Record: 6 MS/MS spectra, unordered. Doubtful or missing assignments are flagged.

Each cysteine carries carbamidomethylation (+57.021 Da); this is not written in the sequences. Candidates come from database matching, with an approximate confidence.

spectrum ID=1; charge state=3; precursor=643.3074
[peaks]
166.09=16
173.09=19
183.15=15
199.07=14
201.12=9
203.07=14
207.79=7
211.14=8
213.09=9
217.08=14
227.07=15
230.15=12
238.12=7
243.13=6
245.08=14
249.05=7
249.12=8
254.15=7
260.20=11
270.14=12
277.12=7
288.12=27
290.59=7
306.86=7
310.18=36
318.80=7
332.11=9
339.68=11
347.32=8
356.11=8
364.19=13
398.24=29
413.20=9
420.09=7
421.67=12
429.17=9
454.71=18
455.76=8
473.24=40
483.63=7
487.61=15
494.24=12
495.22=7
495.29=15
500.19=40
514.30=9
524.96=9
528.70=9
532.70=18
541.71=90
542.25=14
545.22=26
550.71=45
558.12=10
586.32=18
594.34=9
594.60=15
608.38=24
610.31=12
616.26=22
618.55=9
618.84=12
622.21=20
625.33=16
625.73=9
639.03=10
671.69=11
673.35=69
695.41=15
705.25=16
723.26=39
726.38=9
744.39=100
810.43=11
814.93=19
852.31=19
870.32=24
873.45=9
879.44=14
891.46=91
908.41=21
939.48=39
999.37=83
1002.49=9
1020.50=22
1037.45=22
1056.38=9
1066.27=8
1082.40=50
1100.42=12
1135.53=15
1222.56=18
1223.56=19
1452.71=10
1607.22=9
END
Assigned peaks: 310.18 [y2+ +YK] | 473.24 [y3+ +Y] | 586.32 [y4+ +L] | 673.35 [y5+ +S] | 744.39 [y6+ +A] | 891.46 [y7+ +F] | 1020.50 [y8+ +E] | 1135.53 [y9+ +D] | 1222.56 [y10+ +S] | 230.15 [b2+ +TK] | 908.41 [b8+] | 454.71 [b8++] | 1037.45 [b9+ +E] | 726.38 [y6-H2O+] | 364.19 [y6-NH3++] | 873.45 [y7-H2O+] | 1002.49 [y8-H2O+] | 398.24 [b4-H3PO4+] | 495.29 [b5-H3PO4+] | 608.38 [b6-H3PO4+] | 695.41 [b7-H3PO4+] | 810.43 [b8-H3PO4+] | 939.48 [b9-H3PO4+] | 332.11 [int. SDE] | 413.20 [int. PLSD] | 542.25 [int. PLSDE] | 1223.56 [y10+ M+1]
ID: TKS(ph)VPLSDEFASLYYK - 0.85; or T(ph)KSVPLSDEFASLYYK - 0.10
Precursor error: -0.6 ppm | Explained intensity: 39% | Order taken from the database: T1-K2, S3-L6, Y15-K16

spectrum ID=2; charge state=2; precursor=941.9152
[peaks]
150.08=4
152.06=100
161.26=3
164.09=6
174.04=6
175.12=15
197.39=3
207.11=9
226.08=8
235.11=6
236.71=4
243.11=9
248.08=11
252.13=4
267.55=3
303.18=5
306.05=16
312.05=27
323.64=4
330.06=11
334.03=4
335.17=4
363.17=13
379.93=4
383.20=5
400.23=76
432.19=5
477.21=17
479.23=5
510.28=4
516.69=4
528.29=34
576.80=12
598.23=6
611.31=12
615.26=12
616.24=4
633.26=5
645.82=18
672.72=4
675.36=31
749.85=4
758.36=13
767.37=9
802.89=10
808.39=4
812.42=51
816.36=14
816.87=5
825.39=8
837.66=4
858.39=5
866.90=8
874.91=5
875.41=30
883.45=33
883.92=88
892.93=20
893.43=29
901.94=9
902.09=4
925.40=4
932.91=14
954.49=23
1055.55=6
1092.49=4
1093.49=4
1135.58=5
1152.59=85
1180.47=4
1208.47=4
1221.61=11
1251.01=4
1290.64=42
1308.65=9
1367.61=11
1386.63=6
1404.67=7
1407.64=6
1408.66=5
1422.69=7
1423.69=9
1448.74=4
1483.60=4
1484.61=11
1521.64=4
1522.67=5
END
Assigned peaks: 175.12 [y1+ +R] | 303.18 [y2+ +Q] | 400.23 [y3+ +P] | 528.29 [y4+ +Q] | 675.36 [y5+ +F] | 812.42 [y6+ +H] | 883.45 [y7+ +A] | 954.49 [y8+ +A] | 1055.55 [y9+ +T] | 1152.59 [y10+ +P] | 576.80 [y10++] | 235.11 [b2+ +YA] | 363.17 [b3+ +Q] | 477.21 [b4+ +N] | 1208.47 [b11+] | 1483.60 [b13+ +FQ] | 383.20 [y3-NH3+] | 510.28 [y4-H2O+] | 1221.61 [y11-H3PO4+] | 611.31 [y11-H3PO4++] | 1308.65 [y12-H3PO4+] | 1422.69 [y13-H3PO4+] | 816.36 [y14-NH3++] | 633.26 [b6-H3PO4+] | 207.11 [a2+] | 335.17 [a3+] | 1180.47 [a11+] | 892.93 [p-H3PO4++] | 932.91 [p-H2O++] | 243.11 [int. QN] | 816.87 [y14-NH3++ M+1] | 893.43 [p-H3PO4++ M+1] | 1423.69 [y13-H3PO4+ M+1]
ID: YAQNSS(ph)PTAAHFQPQR - 0.99
Precursor error: -0.0 ppm | Explained intensity: 50% | Order taken from the database: Y1-A2, S5-S6

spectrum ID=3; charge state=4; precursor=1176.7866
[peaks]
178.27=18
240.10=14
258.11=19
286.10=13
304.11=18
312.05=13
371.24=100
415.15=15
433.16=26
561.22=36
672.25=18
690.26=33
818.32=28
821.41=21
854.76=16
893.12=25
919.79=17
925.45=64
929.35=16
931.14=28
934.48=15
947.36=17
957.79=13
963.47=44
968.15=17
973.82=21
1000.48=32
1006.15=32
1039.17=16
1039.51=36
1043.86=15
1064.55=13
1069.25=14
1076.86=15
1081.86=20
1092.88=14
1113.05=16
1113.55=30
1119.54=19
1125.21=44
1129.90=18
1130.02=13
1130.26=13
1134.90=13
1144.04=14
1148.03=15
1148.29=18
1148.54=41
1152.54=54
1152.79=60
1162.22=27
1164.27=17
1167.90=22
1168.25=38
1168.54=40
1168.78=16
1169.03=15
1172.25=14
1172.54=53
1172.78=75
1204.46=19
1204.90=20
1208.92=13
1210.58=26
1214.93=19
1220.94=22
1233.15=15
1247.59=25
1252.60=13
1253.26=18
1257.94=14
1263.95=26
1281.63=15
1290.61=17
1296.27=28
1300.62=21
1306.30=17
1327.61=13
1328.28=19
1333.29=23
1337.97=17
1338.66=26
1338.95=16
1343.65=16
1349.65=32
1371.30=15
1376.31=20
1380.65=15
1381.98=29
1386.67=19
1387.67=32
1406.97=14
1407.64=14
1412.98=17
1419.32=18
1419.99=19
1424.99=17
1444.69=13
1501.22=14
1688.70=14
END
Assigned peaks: none
ID: no confident match

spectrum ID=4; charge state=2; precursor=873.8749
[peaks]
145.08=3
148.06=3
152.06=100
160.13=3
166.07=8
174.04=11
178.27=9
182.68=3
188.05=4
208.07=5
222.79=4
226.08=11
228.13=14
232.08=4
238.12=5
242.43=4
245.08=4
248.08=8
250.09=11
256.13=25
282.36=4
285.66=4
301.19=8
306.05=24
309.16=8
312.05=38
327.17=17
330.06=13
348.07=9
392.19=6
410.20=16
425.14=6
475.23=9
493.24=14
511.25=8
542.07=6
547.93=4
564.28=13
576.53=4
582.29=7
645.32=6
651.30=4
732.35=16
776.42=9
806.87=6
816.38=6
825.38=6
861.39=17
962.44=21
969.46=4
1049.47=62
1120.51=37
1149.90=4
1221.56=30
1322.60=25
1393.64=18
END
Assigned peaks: 301.19 [y3+ +GPK] | 645.32 [y6+ +SEQ] | 732.35 [y7+ +S] | 861.39 [y8+ +E] | 962.44 [y9+ +T] | 1049.47 [y10+ +S] | 1120.51 [y11+ +A] | 1221.56 [y12+ +T] | 1322.60 [y13+ +T] | 1393.64 [y14+ +A] | 425.14 [b4+] | 256.13 [b3-H3PO4+] | 327.17 [b4-H3PO4+]
ID: S(ph)SVATTASTESSEQGPK - 0.70; or SS(ph)VATTASTESSEQGPK - 0.30

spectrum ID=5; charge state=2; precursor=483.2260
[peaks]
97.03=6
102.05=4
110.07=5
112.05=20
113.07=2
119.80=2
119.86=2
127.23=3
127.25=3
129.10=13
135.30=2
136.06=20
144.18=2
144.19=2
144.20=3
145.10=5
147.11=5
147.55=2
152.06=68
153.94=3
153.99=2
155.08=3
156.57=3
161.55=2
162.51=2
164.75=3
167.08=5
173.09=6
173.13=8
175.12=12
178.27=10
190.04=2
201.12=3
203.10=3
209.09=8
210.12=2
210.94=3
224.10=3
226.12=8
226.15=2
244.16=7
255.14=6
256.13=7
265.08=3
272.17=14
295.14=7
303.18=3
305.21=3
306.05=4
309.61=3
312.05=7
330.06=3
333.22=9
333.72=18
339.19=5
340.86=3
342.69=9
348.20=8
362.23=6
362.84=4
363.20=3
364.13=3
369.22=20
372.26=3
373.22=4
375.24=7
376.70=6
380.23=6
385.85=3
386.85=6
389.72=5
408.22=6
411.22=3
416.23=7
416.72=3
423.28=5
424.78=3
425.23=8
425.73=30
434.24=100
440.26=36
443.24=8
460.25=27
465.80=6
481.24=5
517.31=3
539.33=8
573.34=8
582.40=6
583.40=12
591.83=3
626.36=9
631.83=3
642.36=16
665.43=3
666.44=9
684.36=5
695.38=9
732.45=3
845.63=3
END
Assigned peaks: 175.12 [y1+ +R] | 272.17 [y2+ +P] | 369.22 [y3+ +P] | 440.26 [y4+ +A] | 539.33 [y5+ +V] | 626.36 [y6+ +S] | 173.09 [b2+ +AT] | 255.14 [y2-NH3+] | 695.38 [y7-H3PO4+] | 348.20 [y7-H3PO4++] | 155.08 [b2-H2O+] | 145.10 [a2+] | 434.24 [p-H3PO4++]
ID: ATS(ph)SVAPPR - 0.95
Precursor error: -0.5 ppm | Explained intensity: 29% | Order taken from the database: A1-T2

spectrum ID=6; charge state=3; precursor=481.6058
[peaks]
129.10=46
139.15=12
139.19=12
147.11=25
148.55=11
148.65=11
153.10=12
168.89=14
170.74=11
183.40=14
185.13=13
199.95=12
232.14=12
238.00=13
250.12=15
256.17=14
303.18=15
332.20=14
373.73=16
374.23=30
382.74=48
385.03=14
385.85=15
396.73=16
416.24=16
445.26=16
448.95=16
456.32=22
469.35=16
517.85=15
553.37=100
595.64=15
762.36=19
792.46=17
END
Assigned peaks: none
ID: no confident match

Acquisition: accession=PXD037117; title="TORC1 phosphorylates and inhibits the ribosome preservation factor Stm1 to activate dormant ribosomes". The study covers Saccharomyces cerevisiae and Homo sapiens. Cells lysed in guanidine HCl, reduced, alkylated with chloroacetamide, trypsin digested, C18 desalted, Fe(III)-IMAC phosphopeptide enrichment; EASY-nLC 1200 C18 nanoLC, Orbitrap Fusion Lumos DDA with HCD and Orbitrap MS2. What were the spectra measured on? Orbitrap Fusion Lumos.